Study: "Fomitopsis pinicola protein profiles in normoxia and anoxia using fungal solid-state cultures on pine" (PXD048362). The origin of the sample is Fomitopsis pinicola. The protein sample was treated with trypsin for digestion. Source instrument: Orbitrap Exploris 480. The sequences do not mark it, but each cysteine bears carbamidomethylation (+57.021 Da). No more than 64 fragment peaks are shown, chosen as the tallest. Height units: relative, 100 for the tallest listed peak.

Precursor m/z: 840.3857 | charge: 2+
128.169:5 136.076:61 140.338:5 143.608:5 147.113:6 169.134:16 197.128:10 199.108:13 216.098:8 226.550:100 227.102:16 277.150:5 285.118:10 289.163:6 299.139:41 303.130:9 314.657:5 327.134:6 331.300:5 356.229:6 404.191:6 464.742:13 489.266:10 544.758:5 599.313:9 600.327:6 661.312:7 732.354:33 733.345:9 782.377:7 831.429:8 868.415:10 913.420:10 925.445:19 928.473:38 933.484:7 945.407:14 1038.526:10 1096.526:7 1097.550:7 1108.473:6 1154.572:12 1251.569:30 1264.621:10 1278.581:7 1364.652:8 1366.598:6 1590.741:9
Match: TNSVGLYPPW(diox)EDGGR
Match probability: 0.70
Next best: another sequence or form - 0.30
Interpreted peaks:
  136.076 immonium Y
  945.407 y8
  285.118 b3-H2O
  303.130 b3
  216.098 b2
  1278.581 y11
  289.163 y3
  1108.473 y9
  404.191 y4